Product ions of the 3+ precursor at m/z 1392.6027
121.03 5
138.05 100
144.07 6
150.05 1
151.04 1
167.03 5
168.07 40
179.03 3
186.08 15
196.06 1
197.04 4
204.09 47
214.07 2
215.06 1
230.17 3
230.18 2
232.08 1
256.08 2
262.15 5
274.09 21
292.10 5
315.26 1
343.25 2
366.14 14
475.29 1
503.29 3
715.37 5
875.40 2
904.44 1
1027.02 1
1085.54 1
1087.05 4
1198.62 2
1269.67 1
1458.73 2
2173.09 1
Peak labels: none
Assignment: unassigned

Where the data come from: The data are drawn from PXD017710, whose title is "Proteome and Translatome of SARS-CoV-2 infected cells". The biological source of the sample is Homo sapiens. Human cells were infected with SARS-CoV-2 and their proteome and translatome were profiled at 2, 6, 10 and 24 hours after infection. Samples were multiplexed with TMT labelling, with a bridge channel of control sample, and the pooled multiplex was fractionated by high-pH reversed-phase chromatography. Sample conditions: run type: fraction series; material: cells; fraction: 3. The peptides result from digestion with trypsin. Fragmentation by HCD; spectra measured on Q Exactive HF.